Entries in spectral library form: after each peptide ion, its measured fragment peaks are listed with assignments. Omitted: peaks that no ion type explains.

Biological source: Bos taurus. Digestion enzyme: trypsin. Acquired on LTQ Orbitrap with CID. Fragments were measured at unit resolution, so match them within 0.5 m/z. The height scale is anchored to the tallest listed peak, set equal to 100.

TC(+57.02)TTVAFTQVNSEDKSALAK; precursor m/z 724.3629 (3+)
262.23 7 b2
563.30 5 b5
570.21 9 y16³⁺
581.31 6 y11²⁺
617.37 7 y6
631.45 42 y18-H2O³⁺
695.98 10 y13²⁺
732.52 5 y7
769.65 18 y14²⁺
805.27 51 y15²⁺
854.83 24 y16²⁺
864.46 4 b8-H2O
905.02 23 y17²⁺
955.77 100 y18²⁺
992.47 6 b9-H2O
Probability: 99%

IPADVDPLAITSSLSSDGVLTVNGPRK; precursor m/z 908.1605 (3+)
457.46 7 y4
492.46 4 y9²⁺
571.64 9 y5
611.46 11 b6
653.45 4 y6-NH3
670.60 5 y6
771.60 17 y7
821.75 4 b8
859.74 20 y17²⁺
870.44 22 b18²⁺
916.40 3 y18²⁺
951.63 6 y19²⁺
1005.54 6 b10
1008.33 10 y20²⁺
1040.53 13 y10
1041.64 5 y10+i
1057.02 100 y21²⁺
1114.26 31 y22²⁺
1221.54 32 y24²⁺
1305.66 3 y26²⁺
1329.78 8 y13
1330.80 4 y13+i
Probability: 99%

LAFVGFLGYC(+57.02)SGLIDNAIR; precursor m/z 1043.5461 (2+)
473.29 43 y4
588.41 49 y5
701.55 28 y6
787.65 21 b8-H2O
814.70 52 y7
951.93 40 y17²⁺
958.47 20 y9
1118.84 92 y10
1281.73 42 y11
1338.60 100 y12
1499.02 43 b14
1656.11 23 y15
1799.18 29 b17
Probability: 99%

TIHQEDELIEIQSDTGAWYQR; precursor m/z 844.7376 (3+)
303.22 12 y2
466.29 49 y3
652.51 65 y4
653.55 23 y4+i
661.68 13 b11²⁺
723.61 18 y5
725.59 20 b12²⁺
762.47 13 y6-H2O
780.54 45 y6
881.52 18 y7
941.24 45 b17²⁺
996.70 20 y8
1034.31 100 b18²⁺
1079.86 31 b9
1083.68 17 y9
1091.17 20 y18²⁺
1106.82 26 b19-H2O²⁺
1115.79 26 b19²⁺
1179.84 20 b20²⁺
1208.69 24 b10
1211.54 18 y10
Probability: 99%

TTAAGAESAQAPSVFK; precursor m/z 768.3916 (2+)
294.26 12 y2
393.19 4 y3
455.36 8 b6-H2O
577.34 100 y5
578.37 24 y5+i
584.47 9 b7-H2O
596.32 4 y12²⁺
631.96 4 y13²⁺
648.34 36 y6
649.48 18 y6+i
667.42 5 y14²⁺
689.33 7 b8
847.52 32 y8
848.51 7 y8+i
870.46 12 b10-H2O
888.53 15 b10
889.49 6 b10+i
934.63 34 y9
935.73 19 y9+i
941.51 25 b11-H2O
959.44 38 b11
960.51 15 b11+i
1063.64 35 y10
1064.75 18 y10+i
1134.78 14 y11
1135.73 4 y11+i
1173.75 7 y12-H2O
1191.72 19 y12
1192.88 14 y12+i
1224.69 6 b14-H2O
1262.81 10 y13
1389.66 4 b15
1390.65 4 b15+i
Probability: 99%

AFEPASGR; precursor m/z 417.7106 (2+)
120.01 4 F immonium
191.17 15 a2
219.04 24 b2
232.22 4 y2
244.24 2 y5²⁺
299.67 5 y6-H2O²⁺
319.25 4 y3
348.12 12 b3
487.32 100 y5
488.33 2 y5+i
575.40 4 a6
598.38 4 y6-H2O
616.36 32 y6
617.48 2 y6+i
Probability: 99%